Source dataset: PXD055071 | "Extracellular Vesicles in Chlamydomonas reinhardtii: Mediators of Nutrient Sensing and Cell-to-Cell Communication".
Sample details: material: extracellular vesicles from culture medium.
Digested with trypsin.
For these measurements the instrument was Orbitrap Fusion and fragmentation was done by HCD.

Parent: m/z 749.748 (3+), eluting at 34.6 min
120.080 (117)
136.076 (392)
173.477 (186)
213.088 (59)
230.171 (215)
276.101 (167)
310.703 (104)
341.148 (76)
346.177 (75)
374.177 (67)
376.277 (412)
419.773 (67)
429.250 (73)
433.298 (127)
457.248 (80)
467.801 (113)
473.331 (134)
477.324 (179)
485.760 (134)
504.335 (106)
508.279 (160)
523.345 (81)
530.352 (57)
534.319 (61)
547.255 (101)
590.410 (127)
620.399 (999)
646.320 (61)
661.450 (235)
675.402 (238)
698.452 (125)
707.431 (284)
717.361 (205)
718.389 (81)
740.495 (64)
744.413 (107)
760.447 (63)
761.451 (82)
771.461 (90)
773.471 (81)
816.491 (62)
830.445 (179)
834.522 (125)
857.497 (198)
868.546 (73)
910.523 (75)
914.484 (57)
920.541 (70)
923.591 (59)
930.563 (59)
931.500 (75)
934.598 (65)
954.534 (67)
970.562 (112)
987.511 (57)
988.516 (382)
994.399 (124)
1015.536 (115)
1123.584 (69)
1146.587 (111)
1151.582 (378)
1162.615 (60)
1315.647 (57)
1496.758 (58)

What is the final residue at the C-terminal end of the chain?
The residue is lysine (K).

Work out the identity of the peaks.
376.277 -> y1 +K[TMT6plex]; 523.345 -> y2 +F; 620.399 -> y3 +P; 310.703 -> y3++; 834.522 -> y5 +TI; 547.255 -> b3 +[TMT6plex]-SDN[Deamidated]; 646.320 -> b4 +V; 717.361 -> b5 +A; 830.445 -> b6 +L; 931.500 -> b7 +T; 988.516 -> b8 +G; 1151.582 -> b9 +Y; 1496.758 -> b12-H2O; 1123.584 -> a9; 120.080 -> immonium F; 136.076 -> immonium Y; 230.171 -> cleaved tag

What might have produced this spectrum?
[TMT6plex]-SDN[Deamidated]VALTGYYVTIPFK[TMT6plex]
ID confidence: 0.95